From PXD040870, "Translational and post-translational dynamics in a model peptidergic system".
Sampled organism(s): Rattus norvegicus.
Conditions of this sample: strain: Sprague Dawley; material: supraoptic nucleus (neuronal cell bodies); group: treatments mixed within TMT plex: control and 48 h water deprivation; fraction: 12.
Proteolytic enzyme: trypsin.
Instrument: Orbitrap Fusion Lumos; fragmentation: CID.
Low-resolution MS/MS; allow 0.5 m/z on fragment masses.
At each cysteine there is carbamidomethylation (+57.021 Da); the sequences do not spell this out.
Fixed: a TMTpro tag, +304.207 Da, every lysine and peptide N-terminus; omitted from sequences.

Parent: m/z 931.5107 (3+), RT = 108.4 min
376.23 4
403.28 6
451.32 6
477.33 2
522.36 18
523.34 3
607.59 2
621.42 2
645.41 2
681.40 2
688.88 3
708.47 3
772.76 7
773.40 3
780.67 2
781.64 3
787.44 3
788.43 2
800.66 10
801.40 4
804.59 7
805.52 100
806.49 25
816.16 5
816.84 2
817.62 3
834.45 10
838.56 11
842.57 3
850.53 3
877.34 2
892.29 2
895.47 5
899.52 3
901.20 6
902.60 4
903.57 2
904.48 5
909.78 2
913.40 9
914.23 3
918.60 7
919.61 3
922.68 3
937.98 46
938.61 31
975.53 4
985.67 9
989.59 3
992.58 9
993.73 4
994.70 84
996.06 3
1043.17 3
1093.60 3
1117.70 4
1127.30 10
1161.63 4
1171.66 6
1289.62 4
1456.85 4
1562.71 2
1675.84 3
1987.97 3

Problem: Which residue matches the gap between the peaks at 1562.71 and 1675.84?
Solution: For a gap of 113.13, the match is leucine or isoleucine (L/I), with residue mass 113.08.

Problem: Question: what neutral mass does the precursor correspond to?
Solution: By the relation M = (m/z − 1.00728) × 3, M is 2791.510 Da.

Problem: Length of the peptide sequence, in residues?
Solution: Its length is 22 residues.

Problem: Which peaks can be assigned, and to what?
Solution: 805.52 -> y5 | 994.70 -> b17 2+ | 937.98 -> b16 2+ | 806.49 -> y5 iso1 | 522.36 -> y2 | 838.56 -> b14 2+ | 1127.30 -> b20-H2O 2+ | 985.67 -> b17-H2O 2+ | 918.60 -> y6 | 403.28 -> y5 2+ | 451.32 -> y1 | 1171.66 -> b21 2+ | 904.48 -> b7 | 1161.63 -> b10 | 1289.62 -> b11 | 975.53 -> b8 | 376.23 -> b1 | 1117.70 -> y8 | 902.60 -> b15 2+ | 989.59 -> y7 | 787.44 -> y5-H2O | 1675.84 -> b14 | 688.88 -> b12 2+ | 1043.17 -> b18 2+ | 919.61 -> y6 iso1 | 1987.97 -> b17 | 523.34 -> y2 iso1 | 708.47 -> y4 | 621.42 -> y3 | 909.78 -> y14 2+ | 477.33 -> b2 | 788.43 -> y5-H2O iso1 | 1562.71 -> b13

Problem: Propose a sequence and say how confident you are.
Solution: ATGPSGEAGEQSWIQALPSVAK
How sure: very high, 99%

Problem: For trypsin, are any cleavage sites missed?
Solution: The peptide contains none.